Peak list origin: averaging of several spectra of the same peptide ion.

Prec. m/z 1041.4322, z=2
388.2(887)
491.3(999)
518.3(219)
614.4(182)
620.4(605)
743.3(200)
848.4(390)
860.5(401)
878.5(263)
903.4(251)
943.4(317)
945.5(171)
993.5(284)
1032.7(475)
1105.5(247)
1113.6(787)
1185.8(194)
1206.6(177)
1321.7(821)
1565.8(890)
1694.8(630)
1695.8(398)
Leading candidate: YSHEDESLEDQEETGWK
ID confidence: 90%
Modifications: none
Cleavages seen: 6 of 16
Peak labels:
388.2(887) <b_3>
491.3(999) <y_4>
518.3(219) <unassigned>
614.4(182) <b_5-H2O>
620.4(605) <y_5>
743.3(200) <b_6-H2O>
848.4(390) <b_7>
860.5(401) <y_7-NH3>
878.5(263) <unassigned>
903.4(251) <unassigned>
943.4(317) <b_8-H2O>
945.5(171) <unassigned>
993.5(284) <unassigned>
1032.7(475) <parent-H2O++>
1105.5(247) <unassigned>
1113.6(787) <unassigned>
1185.8(194) <unassigned>
1206.6(177) <unassigned>
1321.7(821) <y_11>
1565.8(890) <y_13>
1694.8(630) <y_14>
1695.8(398) <y_14 iso1>

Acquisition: This one is from Zea mays. These are HCD spectra. MS2 resolution: low (0.5 m/z tolerance).